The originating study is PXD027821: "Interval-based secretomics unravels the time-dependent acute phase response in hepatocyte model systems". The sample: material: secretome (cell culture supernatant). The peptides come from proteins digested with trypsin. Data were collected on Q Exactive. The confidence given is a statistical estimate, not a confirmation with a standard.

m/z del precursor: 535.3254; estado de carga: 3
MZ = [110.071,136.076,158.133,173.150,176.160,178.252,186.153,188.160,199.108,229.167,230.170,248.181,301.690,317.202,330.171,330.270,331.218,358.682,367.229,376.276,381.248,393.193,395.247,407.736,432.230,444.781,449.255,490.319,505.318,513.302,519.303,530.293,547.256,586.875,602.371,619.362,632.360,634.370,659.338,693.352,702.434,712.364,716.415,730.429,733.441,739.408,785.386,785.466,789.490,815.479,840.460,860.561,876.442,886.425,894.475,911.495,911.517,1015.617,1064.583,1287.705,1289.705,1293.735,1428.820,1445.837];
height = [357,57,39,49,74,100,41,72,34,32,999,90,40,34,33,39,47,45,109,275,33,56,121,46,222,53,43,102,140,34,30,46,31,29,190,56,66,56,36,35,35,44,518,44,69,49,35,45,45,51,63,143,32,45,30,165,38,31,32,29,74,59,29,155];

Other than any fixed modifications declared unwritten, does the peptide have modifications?
Yep: a TMT 6/10/11-plex tag on the N-terminus, a TMT 6/10/11-plex tag on K3 and a TMT 6/10/11-plex tag on K8.

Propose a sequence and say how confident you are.
[TMT6plex]-SDK[TMT6plex]VPENK[TMT6plex] - 99%

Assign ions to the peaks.
230.170 [intact tag], 716.415 [y4], 376.276 [y1], 432.230 [b2], 395.247 [b3++], 490.319 [y2], 619.362 [y3], 444.781 [b4++], 815.479 [y5], 789.490 [b3], 317.202 [b1], 586.875 [y6++]

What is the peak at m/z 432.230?
Identity of m/z 432.230: b2 - the first 2 residues (SD), charge 1+.